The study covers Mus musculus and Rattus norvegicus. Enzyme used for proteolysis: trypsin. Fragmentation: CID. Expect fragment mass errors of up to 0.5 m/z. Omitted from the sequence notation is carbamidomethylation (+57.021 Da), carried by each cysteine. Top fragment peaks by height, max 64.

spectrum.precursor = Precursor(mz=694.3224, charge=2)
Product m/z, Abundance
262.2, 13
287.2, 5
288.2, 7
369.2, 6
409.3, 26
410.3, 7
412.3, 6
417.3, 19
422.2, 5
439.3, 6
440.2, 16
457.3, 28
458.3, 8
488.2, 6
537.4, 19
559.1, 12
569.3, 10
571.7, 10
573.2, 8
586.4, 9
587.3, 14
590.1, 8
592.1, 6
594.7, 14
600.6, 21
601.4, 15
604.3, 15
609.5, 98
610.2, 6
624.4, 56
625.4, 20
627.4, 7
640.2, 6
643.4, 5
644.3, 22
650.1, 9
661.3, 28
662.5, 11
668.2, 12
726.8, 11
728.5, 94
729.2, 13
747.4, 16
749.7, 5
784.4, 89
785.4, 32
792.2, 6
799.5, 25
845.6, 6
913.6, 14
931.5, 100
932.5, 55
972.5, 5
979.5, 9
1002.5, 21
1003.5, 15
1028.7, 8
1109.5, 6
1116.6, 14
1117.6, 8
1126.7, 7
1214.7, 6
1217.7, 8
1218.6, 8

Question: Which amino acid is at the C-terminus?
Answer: Arginine (R).

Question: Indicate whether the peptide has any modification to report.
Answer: None.

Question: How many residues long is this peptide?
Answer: Its length is 12 residues.

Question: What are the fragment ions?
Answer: 262.2 = y2; 409.3 = y3; 537.4 = y4; 624.4 = y5; 784.4 = y6; 931.5 = y7; 1002.5 = y8; 1116.6 = y9; 559.1 = y9^2; 1217.7 = y10; 609.5 = y10^2; 457.3 = b5; 604.3 = b6; 979.5 = b9; 1126.7 = b10; 369.2 = b4-NH3; 439.3 = b5-H2O; 440.2 = b5-NH3; 586.4 = b6-H2O; 587.3 = b6-NH3; 747.4 = b7-NH3; 1109.5 = b10-NH3; 410.3 = y3 M+1; 458.3 = b5 M+1; 625.4 = y5 M+1; 785.4 = y6 M+1; 932.5 = y7 M+1; 1003.5 = y8 M+1; 1117.6 = y9 M+1; 1218.6 = y10 M+1

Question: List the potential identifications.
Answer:
  AVTNAFCSQFSR - 99%

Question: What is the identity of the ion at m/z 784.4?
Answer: It is y6 at m/z 784.4: the last 6 residues (CSQFSR), charge 1+.